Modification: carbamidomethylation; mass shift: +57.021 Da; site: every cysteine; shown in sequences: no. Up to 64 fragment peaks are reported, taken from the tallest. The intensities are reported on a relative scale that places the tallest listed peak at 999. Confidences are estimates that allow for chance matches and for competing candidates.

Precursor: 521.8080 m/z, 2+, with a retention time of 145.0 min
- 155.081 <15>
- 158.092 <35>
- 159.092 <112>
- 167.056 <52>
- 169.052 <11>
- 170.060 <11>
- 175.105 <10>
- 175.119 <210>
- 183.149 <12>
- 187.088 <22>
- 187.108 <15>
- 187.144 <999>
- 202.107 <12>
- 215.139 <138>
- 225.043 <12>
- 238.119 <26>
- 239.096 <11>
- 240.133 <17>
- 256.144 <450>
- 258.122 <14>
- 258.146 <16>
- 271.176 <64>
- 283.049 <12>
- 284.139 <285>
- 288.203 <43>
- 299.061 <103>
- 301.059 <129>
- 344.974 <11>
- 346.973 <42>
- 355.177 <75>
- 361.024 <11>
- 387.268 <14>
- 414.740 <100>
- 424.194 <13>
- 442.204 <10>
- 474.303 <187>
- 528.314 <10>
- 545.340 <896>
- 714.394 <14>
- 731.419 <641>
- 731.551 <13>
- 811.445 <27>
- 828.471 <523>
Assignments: 175.119 is y1 +R; 288.203 is y2 +L; 387.268 is y3 +V; 474.303 is y4 +S; 545.340 is y5 +A; 731.419 is y6 +W; 828.471 is y7 +P; 414.740 is y7++; 215.139 is b2 +TL; 158.092 is y1-NH3; 271.176 is y2-NH3; 528.314 is y5-NH3; 714.394 is y6-NH3; 811.445 is y7-NH3; 187.144 is a2; 187.108 is int. SV; 240.133 is int. ASV-H2O; 256.144 is int. PW-CO; 258.122 is int. WA; 258.146 is int. ASV; 284.139 is int. PW; 355.177 is int. PWA; 159.092 is immonium W
Peptide: TLPWASVLR
Assignment confidence: 99%
Mods: none | Monoisotopic mass: 1041.5971 Da | Explained intensity: 90% | Protein: TBC1 domain family member 10B (Tbc1d10b, Q8BHL3) | Residues: 517-525 | Organism: Mus musculus | Measured neutral mass: 1041.601 Da

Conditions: Sample from Mus musculus. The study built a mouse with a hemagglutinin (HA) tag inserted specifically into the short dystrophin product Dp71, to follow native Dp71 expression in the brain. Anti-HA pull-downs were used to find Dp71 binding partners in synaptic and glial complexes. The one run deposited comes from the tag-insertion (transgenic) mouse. Proteins were cut into peptides with trypsin. Note that the data were acquired on Q Exactive with HCD fragmentation.